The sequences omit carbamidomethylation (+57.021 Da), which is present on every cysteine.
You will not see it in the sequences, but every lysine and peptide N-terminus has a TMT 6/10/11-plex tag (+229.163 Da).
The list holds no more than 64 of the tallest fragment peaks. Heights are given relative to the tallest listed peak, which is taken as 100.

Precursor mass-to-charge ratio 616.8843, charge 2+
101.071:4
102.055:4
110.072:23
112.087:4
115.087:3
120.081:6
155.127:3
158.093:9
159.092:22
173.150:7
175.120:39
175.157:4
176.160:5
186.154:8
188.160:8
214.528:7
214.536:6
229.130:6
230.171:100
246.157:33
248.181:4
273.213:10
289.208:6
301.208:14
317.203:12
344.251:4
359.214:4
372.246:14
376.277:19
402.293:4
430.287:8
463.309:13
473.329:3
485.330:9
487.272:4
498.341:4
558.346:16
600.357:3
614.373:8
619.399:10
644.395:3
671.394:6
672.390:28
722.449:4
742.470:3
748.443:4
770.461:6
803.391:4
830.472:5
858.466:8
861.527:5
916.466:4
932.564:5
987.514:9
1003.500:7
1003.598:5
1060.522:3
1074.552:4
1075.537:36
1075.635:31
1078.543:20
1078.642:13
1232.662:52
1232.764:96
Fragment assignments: y1 +K (376.277); y2 +S (463.309); y4 +GV (619.399); y5 +E (748.443); y6 +L (861.527); y7 +A (932.564); b1 +A (301.208); b2 +A (372.246); b3 +L (485.330); b4 +E (614.373); b5 +G (671.394); b6 +V (770.461); a1 (273.213); a2 (344.251); a6 (742.470); precursor (1232.764); Imm-E (102.055); intact tag (230.171)
Possible identities:
1. AALEGVSK - very high
Calculated monoisotopic mass: 1231.7542 Da; Precursor mass error: -0.1 ppm; Intensity explained: 40%; Backbone bonds with an ion: 7 of 7; Protein: E3 ubiquitin-protein ligase TRIM32 (TRIM32, Q13049); Protein's organism: Homo sapiens; Neutral mass: 1231.754 Da; Stretches of unproven order: none

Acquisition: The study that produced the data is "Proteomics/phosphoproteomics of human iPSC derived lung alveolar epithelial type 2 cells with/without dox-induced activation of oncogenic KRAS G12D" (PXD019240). The material is from Homo sapiens. Sample details: strain: iPSC line with NKX2-1 GFP and SFTPC tdTomato reporters; material: iPSC-derived alveolar epithelial type 2 cells; genotype: doxycycline-inducible KRAS G12D in AAVS1; extract: whole proteome; tmt mix: doxycycline vs vehicle. Protein digestion was performed with trypsin. Instrument used: Q Exactive HF-X. Fragment m/z values are singly charged equivalents where a charge could be assigned, and as recorded otherwise.